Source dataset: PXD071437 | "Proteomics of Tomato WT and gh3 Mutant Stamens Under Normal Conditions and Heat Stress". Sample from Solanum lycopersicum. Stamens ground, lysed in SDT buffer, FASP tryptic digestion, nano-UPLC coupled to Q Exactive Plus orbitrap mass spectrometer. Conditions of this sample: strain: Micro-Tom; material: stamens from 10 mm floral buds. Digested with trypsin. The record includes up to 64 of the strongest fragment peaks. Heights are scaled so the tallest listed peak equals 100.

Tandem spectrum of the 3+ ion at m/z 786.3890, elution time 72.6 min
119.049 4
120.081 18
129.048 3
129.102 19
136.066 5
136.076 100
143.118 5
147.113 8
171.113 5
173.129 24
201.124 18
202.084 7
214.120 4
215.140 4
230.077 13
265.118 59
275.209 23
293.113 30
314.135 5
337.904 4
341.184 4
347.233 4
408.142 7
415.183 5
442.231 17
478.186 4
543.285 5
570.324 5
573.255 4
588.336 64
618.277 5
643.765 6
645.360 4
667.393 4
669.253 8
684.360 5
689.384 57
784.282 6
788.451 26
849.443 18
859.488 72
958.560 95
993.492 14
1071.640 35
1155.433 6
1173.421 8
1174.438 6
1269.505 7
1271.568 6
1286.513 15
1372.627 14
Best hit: YEDNFDSTSNLIVAVTPTDKK
Certainty: high, 99%
Formula: C103H161N25O38 | Precursor mass error: +0.7 ppm | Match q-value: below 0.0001 | Source protein: Oxygen-evolving enhancer protein 2, chloroplastic (PSBP, P29795) | Location: 121-141 | Measured neutral mass: 2356.145 Da | Order not fixed by the main ion series: Y1-E2, N4-F5, S7-L11, P17-D19
Peak assignments:
136.076 immonium Y
958.560 y9
859.488 y8
588.336 y5
265.118 a2
689.384 y6
1071.640 y10
293.113 b2
788.451 y7
173.129 VT-CO internal
275.209 y2
129.102 y1-H2O
201.124 VT internal
120.081 immonium F
442.231 PTDK internal
1286.513 b11
230.077 DN internal
669.253 b5
147.113 y1
202.084 SN internal
1269.505 b11-NH3
408.142 b3
1155.433 b10-H2O
784.282 b6
570.324 y5-H2O
143.118 VA-CO internal
171.113 VA internal
314.135 PTD internal
415.183 TPTD internal